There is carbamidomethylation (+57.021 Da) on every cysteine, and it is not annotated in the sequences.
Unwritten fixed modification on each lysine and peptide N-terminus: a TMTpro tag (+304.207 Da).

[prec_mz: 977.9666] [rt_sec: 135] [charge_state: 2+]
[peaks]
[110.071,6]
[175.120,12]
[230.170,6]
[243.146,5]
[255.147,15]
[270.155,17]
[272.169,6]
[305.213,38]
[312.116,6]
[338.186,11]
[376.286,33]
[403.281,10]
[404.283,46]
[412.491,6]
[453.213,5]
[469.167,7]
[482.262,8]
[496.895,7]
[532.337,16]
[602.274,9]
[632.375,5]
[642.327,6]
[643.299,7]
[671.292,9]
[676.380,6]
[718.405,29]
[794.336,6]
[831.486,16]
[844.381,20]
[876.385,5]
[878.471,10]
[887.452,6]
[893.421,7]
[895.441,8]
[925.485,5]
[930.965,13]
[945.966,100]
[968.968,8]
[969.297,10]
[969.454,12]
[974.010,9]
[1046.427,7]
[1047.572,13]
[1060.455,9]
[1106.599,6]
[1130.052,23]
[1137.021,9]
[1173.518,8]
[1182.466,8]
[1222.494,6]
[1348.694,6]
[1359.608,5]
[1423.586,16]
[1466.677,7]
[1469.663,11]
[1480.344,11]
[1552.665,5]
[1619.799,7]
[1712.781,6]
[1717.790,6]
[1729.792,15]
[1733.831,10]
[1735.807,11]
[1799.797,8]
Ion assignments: 175.120 [y_1 +R], 272.169 [y_2 +P], 1423.586 [y_13], 404.283 [b_1 +V], 532.337 [b_2 +Q], 718.405 [b_4 +GE], 831.486 [b_5 +L], 1047.572 [b_7 +SE], 255.147 [y_2-NH3], 643.299 [y_6-CH4SO], 376.286 [a_1], 945.966 [precursor-CH4SO^2+], 968.968 [precursor-H2O^2+], 969.454 [precursor-NH3^2+], 305.213 [cleaved tag]
Candidates:
1. VQGELSESNCGAM[Oxidation]PR [99%]
Elemental formula: C72[13C]7H132N22[15N]2O29S2 | Monoisotopic mass: 1953.9209 Da | Matched intensity: 47% | Backbone bonds with an ion: 7 of 14 | Species: Homo sapiens | Residues whose order the peaks leave open: G3-E4, S6-E7, S8-M13

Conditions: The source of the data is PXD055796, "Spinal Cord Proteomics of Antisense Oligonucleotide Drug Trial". The sample originates from Homo sapiens. Recorded for this sample: run type: fraction series; material: spinal cord tissue; extract: high-pH reversed-phase peptide fraction; fraction: 43. The peptides result from digestion with trypsin. Measured on Orbitrap Astral (HCD).